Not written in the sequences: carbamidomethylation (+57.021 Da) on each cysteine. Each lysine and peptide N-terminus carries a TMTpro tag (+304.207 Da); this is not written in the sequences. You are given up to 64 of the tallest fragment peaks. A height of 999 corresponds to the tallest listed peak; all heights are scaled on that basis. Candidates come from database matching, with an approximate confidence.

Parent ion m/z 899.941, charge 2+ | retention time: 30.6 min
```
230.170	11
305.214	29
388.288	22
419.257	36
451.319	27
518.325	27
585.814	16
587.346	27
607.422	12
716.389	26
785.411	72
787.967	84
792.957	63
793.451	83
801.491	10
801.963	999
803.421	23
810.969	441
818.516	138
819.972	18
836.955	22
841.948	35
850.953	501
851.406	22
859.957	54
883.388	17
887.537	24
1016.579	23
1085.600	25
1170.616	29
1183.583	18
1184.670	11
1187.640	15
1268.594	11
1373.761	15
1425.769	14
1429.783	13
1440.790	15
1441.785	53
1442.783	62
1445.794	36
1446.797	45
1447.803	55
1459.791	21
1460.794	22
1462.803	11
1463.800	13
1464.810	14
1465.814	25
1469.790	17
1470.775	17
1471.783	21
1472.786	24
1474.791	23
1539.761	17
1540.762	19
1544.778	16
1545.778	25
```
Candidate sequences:
#1 NVS[Phospho]ES[Phospho]PNRK 0.99
Modified residues: phosphorylation on S3 and phosphorylation on S5; Chemical formula: C57[13C]14H123N17[15N]4O28P2; Calculated mass: 1797.8673 Da; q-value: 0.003; Taxon: Homo sapiens; Measured neutral mass: 1797.867 Da; Order taken from the database: S3-S5, P6-N7
Peak assignments: tag ion 305.214, b1 419.257, y1 451.319, b2 518.325, b3-H3PO4 587.346, y2 607.422, b4-H3PO4 716.389, y4-NH3 801.491, y4 818.516, precursor-H3PO4²⁺ 850.953, b5-H3PO4 883.388, y5-H3PO4 887.537, y6-H3PO4 1016.579, y7-H3PO4 1183.583

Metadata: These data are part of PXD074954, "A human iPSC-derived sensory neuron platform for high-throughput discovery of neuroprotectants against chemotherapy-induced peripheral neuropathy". Material from Homo sapiens was analysed. Recorded for this sample: run type: fraction series; extract: Fe-NTA phosphopeptide enrichment; fraction: 11. Enzyme used for proteolysis: trypsin. MS2 spectra: HCD, acquired on Orbitrap Ascend.